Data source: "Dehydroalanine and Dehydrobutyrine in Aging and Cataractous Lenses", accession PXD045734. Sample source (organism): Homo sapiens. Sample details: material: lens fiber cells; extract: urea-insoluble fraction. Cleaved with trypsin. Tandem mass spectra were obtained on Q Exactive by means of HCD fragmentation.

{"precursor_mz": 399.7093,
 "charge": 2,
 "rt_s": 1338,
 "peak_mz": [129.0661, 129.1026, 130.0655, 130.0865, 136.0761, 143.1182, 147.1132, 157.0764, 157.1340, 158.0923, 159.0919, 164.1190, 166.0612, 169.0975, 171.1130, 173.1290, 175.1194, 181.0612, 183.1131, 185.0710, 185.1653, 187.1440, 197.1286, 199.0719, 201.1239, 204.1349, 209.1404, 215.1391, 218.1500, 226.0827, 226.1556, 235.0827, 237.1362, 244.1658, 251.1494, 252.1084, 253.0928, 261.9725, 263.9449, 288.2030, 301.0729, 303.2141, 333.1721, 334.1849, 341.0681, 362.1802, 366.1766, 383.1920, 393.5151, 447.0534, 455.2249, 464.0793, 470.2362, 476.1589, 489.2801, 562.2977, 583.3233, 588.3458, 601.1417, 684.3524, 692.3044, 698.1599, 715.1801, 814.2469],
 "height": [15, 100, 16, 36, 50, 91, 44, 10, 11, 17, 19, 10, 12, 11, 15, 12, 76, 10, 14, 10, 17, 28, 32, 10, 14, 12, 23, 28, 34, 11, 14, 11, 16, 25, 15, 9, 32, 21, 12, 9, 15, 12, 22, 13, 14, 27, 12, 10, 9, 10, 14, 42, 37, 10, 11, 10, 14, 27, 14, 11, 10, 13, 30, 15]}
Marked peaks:
ion	m/z
y1 +K	147.1132
y2 +A	218.1500
y4 +HD	470.2362
y5 +L	583.3233
y1-H2O	129.1026
y1-NH3	130.0865
y2-NH3	201.1239
b2-NH3	199.0719
Peptide: NTLHDAK
Confidence: near certain
Runners-up: none
Formula: C33H55N11O12
Precursor mass error: +1.1 ppm
Matched intensity: 21%
Bond coverage: 4 of 6
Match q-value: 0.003
Organism: Homo sapiens
Cleavage: one end was not made by the enzyme
Residues whose order the peaks leave open: N1-T2, H4-D5